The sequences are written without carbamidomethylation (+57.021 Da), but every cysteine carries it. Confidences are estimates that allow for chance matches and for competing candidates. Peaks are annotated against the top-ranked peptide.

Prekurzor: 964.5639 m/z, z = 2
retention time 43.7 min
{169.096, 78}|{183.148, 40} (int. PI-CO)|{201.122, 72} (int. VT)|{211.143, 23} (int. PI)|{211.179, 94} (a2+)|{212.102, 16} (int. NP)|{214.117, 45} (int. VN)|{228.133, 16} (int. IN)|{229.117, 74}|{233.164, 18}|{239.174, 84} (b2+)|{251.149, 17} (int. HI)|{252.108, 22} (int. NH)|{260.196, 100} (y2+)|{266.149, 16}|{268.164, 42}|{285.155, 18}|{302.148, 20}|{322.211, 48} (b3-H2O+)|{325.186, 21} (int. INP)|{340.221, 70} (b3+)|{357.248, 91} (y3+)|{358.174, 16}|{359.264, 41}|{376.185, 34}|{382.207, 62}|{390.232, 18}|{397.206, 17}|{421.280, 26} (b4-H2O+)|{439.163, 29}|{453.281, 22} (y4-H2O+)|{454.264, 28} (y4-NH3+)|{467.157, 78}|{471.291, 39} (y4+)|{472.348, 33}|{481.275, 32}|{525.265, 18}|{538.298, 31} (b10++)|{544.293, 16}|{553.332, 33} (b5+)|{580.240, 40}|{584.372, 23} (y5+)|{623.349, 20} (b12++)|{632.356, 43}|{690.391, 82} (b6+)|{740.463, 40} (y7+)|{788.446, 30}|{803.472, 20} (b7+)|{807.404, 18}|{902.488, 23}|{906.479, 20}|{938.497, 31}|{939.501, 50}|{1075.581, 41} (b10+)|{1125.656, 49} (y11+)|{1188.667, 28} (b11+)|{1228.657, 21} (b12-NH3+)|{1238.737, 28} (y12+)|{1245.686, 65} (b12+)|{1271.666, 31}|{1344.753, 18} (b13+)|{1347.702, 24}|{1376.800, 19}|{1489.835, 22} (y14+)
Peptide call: (+26)-IVTVNHISNALGVINPIK, probability 85%
Calculated monoisotopic mass: 1927.1255 Da; Error: -6.3 ppm; Share of listed intensity explained: 59%; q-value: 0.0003; Source protein: Cysteine desulfurase (Fjoh_1178, A5FKQ2); Residues: 165-182

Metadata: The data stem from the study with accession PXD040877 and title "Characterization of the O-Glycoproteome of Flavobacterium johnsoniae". The origin of the sample is Flavobacterium johnsoniae UW101. Experimental condition: strain: UW101; material: soluble fraction; extract: SDS-PAGE gel bands, trypsin digest. Protein digestion was performed with trypsin. The instrument was Orbitrap Fusion Lumos.